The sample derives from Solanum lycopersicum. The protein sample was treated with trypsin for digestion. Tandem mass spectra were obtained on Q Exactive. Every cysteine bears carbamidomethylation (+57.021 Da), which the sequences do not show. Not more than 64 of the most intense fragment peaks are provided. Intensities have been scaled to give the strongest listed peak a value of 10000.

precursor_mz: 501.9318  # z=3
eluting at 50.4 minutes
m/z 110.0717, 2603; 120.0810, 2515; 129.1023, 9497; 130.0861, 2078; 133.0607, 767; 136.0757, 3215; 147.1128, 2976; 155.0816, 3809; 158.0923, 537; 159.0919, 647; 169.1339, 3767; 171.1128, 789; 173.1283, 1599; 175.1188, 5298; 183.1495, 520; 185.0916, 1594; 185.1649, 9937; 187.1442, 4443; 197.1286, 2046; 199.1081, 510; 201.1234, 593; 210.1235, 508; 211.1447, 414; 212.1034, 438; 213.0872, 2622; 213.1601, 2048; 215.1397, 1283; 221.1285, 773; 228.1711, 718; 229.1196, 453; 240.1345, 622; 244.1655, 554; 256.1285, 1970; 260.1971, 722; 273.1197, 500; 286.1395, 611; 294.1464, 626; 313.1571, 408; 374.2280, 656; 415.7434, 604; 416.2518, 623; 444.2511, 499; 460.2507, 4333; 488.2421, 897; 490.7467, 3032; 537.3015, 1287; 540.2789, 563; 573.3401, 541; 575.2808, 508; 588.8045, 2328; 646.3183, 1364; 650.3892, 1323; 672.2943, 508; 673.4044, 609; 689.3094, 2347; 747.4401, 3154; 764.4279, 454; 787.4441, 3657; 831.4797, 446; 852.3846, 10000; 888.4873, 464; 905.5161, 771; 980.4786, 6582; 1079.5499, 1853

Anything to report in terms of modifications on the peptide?
Nope.

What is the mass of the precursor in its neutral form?
Result 1502.774 Da; calc: (m/z − 1.00728) × 3.

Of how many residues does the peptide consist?
A total of 13 residues.

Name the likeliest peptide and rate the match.
VIDPVKYNDGLDR
Est. probability: 99%

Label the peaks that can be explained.
136.0757: Imm-Y
158.0923: y1-17
169.1339: int(PV-28)
171.1128: int(GL)
175.1188: y1
185.0916: int(DP-28)
185.1649: a2
197.1286: int(PV)
201.1234: int(ID-28)
213.0872: int(DP)
213.1601: b2
228.1711: int(VK)
229.1196: int(ID)
273.1197: y2-17
286.1395: int(DGL)
460.2507: y4
490.7467: y8^2
540.2789: y9^2
575.2808: y5
588.8045: y10^2
646.3183: y11^2
672.2943: y6-17
852.3846: y7
980.4786: y8
1079.5499: y9

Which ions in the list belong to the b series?
b2.